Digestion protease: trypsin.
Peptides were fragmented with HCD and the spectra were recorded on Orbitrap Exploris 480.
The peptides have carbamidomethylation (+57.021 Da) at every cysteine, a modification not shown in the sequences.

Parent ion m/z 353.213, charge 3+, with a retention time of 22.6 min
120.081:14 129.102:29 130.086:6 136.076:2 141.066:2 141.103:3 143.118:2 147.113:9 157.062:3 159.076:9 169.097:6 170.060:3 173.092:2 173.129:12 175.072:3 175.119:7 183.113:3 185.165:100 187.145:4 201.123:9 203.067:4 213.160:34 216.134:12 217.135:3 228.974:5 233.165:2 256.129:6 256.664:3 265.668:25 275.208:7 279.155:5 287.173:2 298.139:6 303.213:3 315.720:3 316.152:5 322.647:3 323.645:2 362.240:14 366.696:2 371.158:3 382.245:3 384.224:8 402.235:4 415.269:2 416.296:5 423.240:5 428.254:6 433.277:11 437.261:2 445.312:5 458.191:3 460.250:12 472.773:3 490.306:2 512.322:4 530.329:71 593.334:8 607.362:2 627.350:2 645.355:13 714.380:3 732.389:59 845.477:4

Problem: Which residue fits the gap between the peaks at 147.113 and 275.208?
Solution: The step is 128.095; lysine (K) has residue mass 128.095 and matches it.

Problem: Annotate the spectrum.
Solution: y1-H2O 129.102, y1-NH3 130.086, internal AS-H2O 141.066, internal PA-CO 141.103, y1 147.113, internal AS 159.076, internal PA 169.097, internal IS-CO 173.129, internal SD-CO 175.072, internal IS-H2O 183.113, a2 185.165, internal IS 201.123, internal SD 203.067, b2 213.160, internal SK 216.134, internal PAS 256.129, y5-H2O 2+ 256.664, y5 2+ 265.668, y2 275.208, internal ASK 287.173, internal ISD-H2O 298.139, internal ISD 316.152, y3 362.240, y7 2+ 366.696, internal SDPA 371.158, internal PASK 384.224, y4-H2O 415.269, y8 2+ 423.240, y4 433.277, y9 2+ 472.773, y5-H2O 512.322, y5 530.329, y6-H2O 627.350, y6 645.355, y7-H2O 714.380, y7 732.389, y8 845.477

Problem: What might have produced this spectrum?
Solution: IVISDPASKK (confidence 0.99)